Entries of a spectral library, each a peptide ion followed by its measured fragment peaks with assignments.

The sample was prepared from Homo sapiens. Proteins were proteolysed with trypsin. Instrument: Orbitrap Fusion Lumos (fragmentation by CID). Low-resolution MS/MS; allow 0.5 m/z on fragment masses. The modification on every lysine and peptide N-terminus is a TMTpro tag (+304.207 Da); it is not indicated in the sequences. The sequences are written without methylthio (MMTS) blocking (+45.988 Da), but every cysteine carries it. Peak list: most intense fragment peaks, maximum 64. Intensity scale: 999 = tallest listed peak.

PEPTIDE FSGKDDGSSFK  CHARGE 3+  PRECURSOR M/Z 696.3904
230.20	23	?
424.09	26	?
451.34	104	y1
452.24	74	?
514.74	33	?
547.20	25	?
552.28	24	?
572.37	273	b5 2+
581.68	23	?
598.35	52	y2
620.95	24	?
629.25	41	?
629.95	659	b6 2+
637.34	25	?
647.04	26	?
658.42	38	b7 2+
664.02	57	?
665.19	28	?
668.45	25	?
671.79	32	?
672.63	31	?
678.40	115	?
679.42	31	?
681.57	69	?
684.24	37	?
685.41	50	y3
686.40	26	y3 isotope
687.46	96	?
688.08	28	?
690.39	70	?
745.37	32	b9 2+
772.36	27	y4
809.78	42	?
818.63	137	y10 2+
828.07	33	?
829.46	362	y5
830.45	82	y5 isotope
891.77	45	?
920.81	24	?
927.98	96	?
929.49	169	?
944.45	156	y6
945.37	25	y6 isotope
949.15	25	?
951.34	26	?
955.12	127	?
956.21	50	?
957.29	38	?
958.19	60	?
963.80	707	?
964.67	519	?
965.81	197	?
966.70	999	?
967.52	111	?
978.21	35	?
980.43	32	?
981.40	25	?
988.43	28	?
1098.50	23	?
1103.58	27	?
1104.44	23	?
1231.67	36	?
1235.56	28	?
1258.68	32	b6
ID confidence: 99%

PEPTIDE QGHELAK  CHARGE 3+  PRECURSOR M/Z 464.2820
230.15	20	?
232.22	17	?
249.04	51	?
261.81	42	?
277.08	56	?
299.57	22	?
300.29	205	?
305.17	18	?
314.21	260	b3 2+
350.55	17	?
364.77	119	?
369.85	18	?
378.75	999	b4 2+
379.90	19	?
382.78	33	y4 2+
388.25	29	?
393.33	26	?
402.23	28	?
406.15	73	?
407.19	19	?
415.47	21	?
420.51	30	?
421.31	141	?
426.20	31	?
428.88	33	?
433.58	20	?
434.58	39	?
435.39	920	b5 2+
436.51	36	?
442.82	31	?
443.96	19	?
446.29	150	?
447.33	52	?
449.25	21	?
450.30	41	?
451.32	516	y1
452.32	68	y1 isotope
455.43	153	?
456.32	20	?
458.30	383	precursor-H2O 3+
459.83	57	?
470.73	181	b6 2+ or y6-H2O 2+
471.35	41	?
477.20	52	?
479.84	30	y6 2+
490.32	46	b2
501.22	26	?
521.40	22	?
522.35	563	y2
523.25	92	y2 isotope
589.42	19	?
615.62	89	?
616.54	72	?
617.59	36	?
618.48	75	?
627.35	79	b3
628.27	20	b3 isotope
635.44	349	y3
636.41	63	y3 isotope
651.37	81	?
652.41	20	?
764.42	85	y4
767.40	20	?
773.47	26	?
ID confidence: 99%

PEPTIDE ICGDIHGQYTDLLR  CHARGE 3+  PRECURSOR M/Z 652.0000
251.16	73	?
401.23	142	y3
402.33	47	y3 isotope
418.26	32	b1
451.28	104	?
452.29	50	?
466.82	53	?
468.18	52	?
483.35	35	y8 2+
495.45	200	b6 2+
496.21	44	?
524.34	40	?
539.27	78	a2
551.71	165	y9 2+
552.41	179	?
565.17	59	?
573.78	36	?
583.36	42	?
588.08	146	b8 2+
590.89	88	?
591.86	33	?
599.52	46	?
601.73	35	?
608.51	999	y10 2+
609.31	148	?
617.37	63	y5
624.38	74	b3
625.62	35	?
629.57	32	?
634.34	136	?
635.44	42	?
636.54	47	?
640.37	63	?
643.42	156	?
645.30	32	?
646.30	116	precursor-H2O 3+
669.72	50	?
678.15	35	?
713.25	39	?
718.97	53	?
738.29	39	?
739.32	859	b4
740.30	340	b4 isotope
741.30	103	?
769.43	35	?
777.56	273	b11 2+
778.34	41	?
780.38	84	y6
781.35	44	y6 isotope
834.41	61	?
847.09	54	?
852.41	222	b5
853.43	102	b5 isotope
854.39	42	?
890.86	71	?
897.15	38	?
898.10	57	?
899.13	34	?
900.19	92	?
900.99	65	?
908.40	53	y7
965.47	372	y8
966.50	276	y8 isotope
967.54	60	?
ID confidence: 99%

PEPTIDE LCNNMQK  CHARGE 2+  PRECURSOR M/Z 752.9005
390.35	90	a1
418.29	244	b1
451.30	502	y1
476.97	200	?
477.72	58	?
552.31	91	?
562.30	110	y2-NH3
567.24	62	b2
579.35	176	y2
605.34	116	?
612.39	107	?
638.34	104	?
666.35	85	?
678.40	84	?
681.27	102	b3
682.47	59	?
696.00	254	?
710.37	127	y3
712.93	94	?
716.34	67	?
719.95	67	?
721.07	77	?
727.96	72	?
731.22	70	?
735.23	82	?
738.41	87	?
739.93	84	?
744.24	961	precursor-H2O 2+
745.06	115	?
746.72	219	?
786.45	59	?
787.74	83	?
788.50	70	?
795.31	122	b4
796.17	165	?
824.38	112	y4
853.10	151	?
873.37	60	?
889.66	68	?
901.34	82	?
926.35	177	b5
951.67	77	?
1014.54	70	?
1048.58	112	?
1049.50	67	?
1051.41	135	?
1054.44	378	b6
1055.51	137	b6 isotope
1069.79	65	?
1072.52	69	?
1087.48	472	y6
1200.59	61	?
1273.60	60	?
1275.67	197	?
1286.76	107	?
1331.54	108	?
1343.72	144	?
1344.64	998	?
1345.68	279	?
1346.61	206	?
1348.59	999	?
1349.69	424	?
1350.68	593	?
1351.71	117	?
ID confidence: 99%